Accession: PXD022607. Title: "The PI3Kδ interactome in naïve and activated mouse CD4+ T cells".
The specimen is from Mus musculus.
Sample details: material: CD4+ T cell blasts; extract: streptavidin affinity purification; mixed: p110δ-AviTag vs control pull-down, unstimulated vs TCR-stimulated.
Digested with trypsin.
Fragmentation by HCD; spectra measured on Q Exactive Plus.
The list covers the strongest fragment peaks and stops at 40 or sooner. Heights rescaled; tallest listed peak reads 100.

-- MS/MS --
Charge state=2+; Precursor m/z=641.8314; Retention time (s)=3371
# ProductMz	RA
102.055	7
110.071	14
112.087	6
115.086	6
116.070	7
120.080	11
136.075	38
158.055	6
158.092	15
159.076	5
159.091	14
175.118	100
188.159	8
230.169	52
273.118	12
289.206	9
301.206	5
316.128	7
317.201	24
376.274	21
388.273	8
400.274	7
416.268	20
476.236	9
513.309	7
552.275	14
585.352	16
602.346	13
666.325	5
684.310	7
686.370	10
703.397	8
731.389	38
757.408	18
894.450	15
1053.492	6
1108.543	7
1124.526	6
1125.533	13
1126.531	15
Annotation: {"y1": 175.118, "y4": 552.275, "b1": 317.201, "b2": 416.268, "b3": 602.346, "b4": 731.389, "b5": 894.450, "b7": 1108.543, "y1-NH3": 158.092, "y2-NH3": 273.118, "a1": 289.206, "a2": 388.273, "a4": 703.397, "int WE": 316.128, "imm(E)": 102.055, "imm(R-NH3)": 112.087, "imm(Y)": 136.075, "imm(W)": 159.091, "whole tag": 230.169}
First choice: [TMT6plex]-SVWEYVDR
Confidence: confident
Formula: C56[13C]4H88N13[15N]O17
Theoretical neutral mass: 1281.6556 Da
Precursor error: -5.8 ppm
Matched intensity: 67%
Bond coverage: 6 of 7
Protein's organism: Mus musculus
Residues the ladder does not order: V6-D7